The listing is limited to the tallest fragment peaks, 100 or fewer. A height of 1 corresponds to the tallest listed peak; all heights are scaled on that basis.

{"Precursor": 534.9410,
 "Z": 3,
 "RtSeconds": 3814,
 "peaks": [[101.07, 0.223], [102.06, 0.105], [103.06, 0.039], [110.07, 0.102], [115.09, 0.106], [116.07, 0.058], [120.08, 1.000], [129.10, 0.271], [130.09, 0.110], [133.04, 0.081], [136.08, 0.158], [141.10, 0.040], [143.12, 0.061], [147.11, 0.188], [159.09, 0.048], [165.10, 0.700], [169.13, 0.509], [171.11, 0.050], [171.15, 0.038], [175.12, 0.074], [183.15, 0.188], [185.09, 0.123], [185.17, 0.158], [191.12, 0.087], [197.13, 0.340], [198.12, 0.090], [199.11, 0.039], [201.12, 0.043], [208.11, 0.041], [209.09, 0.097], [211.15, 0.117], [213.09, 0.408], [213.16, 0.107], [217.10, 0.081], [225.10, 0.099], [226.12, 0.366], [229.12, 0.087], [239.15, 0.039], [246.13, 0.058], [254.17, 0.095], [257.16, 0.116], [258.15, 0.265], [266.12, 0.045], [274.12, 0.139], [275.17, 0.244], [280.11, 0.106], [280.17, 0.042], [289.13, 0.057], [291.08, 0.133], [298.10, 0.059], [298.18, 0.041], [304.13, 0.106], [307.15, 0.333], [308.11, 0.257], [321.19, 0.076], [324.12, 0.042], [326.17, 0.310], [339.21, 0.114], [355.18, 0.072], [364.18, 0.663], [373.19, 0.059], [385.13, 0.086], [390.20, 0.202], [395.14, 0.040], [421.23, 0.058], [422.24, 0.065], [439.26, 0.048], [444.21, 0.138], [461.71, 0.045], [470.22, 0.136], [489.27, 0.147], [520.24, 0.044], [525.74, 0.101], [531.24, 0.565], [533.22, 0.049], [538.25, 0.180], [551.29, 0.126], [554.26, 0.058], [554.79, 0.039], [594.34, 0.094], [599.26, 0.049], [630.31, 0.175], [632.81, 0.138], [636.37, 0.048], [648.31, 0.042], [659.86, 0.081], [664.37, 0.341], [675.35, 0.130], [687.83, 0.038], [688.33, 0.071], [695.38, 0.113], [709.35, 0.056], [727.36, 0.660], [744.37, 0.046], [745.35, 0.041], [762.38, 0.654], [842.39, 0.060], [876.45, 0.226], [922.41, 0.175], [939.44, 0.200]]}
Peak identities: y1 147.11, y2 307.15, y3 444.21, y4 531.24, y4^2 266.12, y5 630.31, y6 727.36, y6^2 364.18, y7 842.39, y8 939.44, y8^2 470.22, y11^2 632.81, b2 211.15, b3 339.21, b6 664.37, b8 876.45, y1-H2O 129.10, y1-NH3 130.09, y2-H2O 289.13, y6-H2O 709.35, y6-H2O^2 355.18, y8-NH3 922.41, y8-NH3^2 461.71, y9-H2O^2 525.74, y12-H2O^2 687.83, y12-NH3^2 688.33, b3-H2O 321.19, a2 183.15, a6 636.37, internal-PVQ(+0.98) 326.17, internal-SHC(+57.02) 385.13, internal-PQPV 422.24, internal-PVQ(+0.98)PD 538.25, internal-PQPVQ(+0.98) 551.29, immonium Q 101.07, immonium H 110.07, immonium C(cam) 133.04
Putative IDs:
1) LPQPVQ(+0.98)PDPVSHC(+57.02)K (prob. 0.99)
Formula: C70H111N19O22S; Mass error: +8.7 ppm; Explained intensity: 43%; Cleavages seen: 10 of 13; Protein match: Integrin beta-1 (ITGB1, P05556); Species: Homo sapiens; Measured neutral mass: 1601.801 Da

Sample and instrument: The sample derives from Homo sapiens. Sample details: method: Q Exactive, LC-MS/MS. Digest: trypsin. The fragments were produced by HCD.